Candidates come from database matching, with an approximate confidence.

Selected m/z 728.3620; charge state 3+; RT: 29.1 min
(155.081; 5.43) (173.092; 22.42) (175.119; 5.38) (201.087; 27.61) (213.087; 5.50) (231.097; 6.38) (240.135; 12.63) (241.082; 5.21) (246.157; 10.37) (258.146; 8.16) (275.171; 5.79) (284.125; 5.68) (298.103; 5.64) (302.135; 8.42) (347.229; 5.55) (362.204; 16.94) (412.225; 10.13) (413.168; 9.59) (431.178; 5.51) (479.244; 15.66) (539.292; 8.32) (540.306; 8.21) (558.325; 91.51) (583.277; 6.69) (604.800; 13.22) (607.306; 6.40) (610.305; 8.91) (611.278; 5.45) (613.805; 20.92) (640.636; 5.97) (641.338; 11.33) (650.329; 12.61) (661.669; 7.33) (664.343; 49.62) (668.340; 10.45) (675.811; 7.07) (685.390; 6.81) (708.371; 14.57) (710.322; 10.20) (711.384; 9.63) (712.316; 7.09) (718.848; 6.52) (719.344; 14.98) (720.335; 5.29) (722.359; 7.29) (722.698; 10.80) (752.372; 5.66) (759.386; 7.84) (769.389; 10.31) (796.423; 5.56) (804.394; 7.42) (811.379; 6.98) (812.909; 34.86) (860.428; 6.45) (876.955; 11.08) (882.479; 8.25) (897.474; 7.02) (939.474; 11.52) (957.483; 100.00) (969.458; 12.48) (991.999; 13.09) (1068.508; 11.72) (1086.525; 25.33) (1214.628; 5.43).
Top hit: AETEKPANQKEPTTC(pam)HTVK
Probability correct: 0.99
Monoisotopic mass: 2182.0688 Da | Share of listed intensity explained: 54% | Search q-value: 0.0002 | From protein: Probable RNA-binding protein 19 (RBM19, Q9Y4C8) | Location: 279-297 | Protein's organism: Homo sapiens
Assignments:
- 957.483: y(8)
- 812.909: y(14)²⁺
- 201.087: b(2)
- 1086.525: y(9)
- 173.092: a(2)
- 613.805: b(11)²⁺
- 479.244: y(8)²⁺
- 604.800: b(11)-H2O²⁺
- 991.999: y(17)²⁺
- 240.135: int. EK-H2O
- 969.458: b(9)
- 1068.508: y(9)-H2O
- 939.474: y(8)-H2O
- 876.955: y(15)²⁺
- 722.698: precursor-H2O³⁺ 13C
- 668.340: int. PANQKE
- 413.168: b(4)-H2O
- 302.135: b(3)
- 539.292: int. PANQK
- 258.146: int. EK
- 759.386: y(6)
- 804.394: y(14)-NH3²⁺
- 661.669: y(17)³⁺
- 722.359: precursor-H2O³⁺
- 860.428: y(7)
- 231.097: int. ET
- 284.125: b(3)-H2O
- 347.229: y(3)
- 431.178: b(4)
- 213.087: int. ET-H2O
- 1214.628: y(10)

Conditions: The sample under study is from Homo sapiens. Sample details: material: anti-Flag immunoprecipitate from whole-cell lysate; extract: Flag affinity pull-down, SDS-PAGE gel bands. The protease used was trypsin. Acquired on Q Exactive HF with HCD.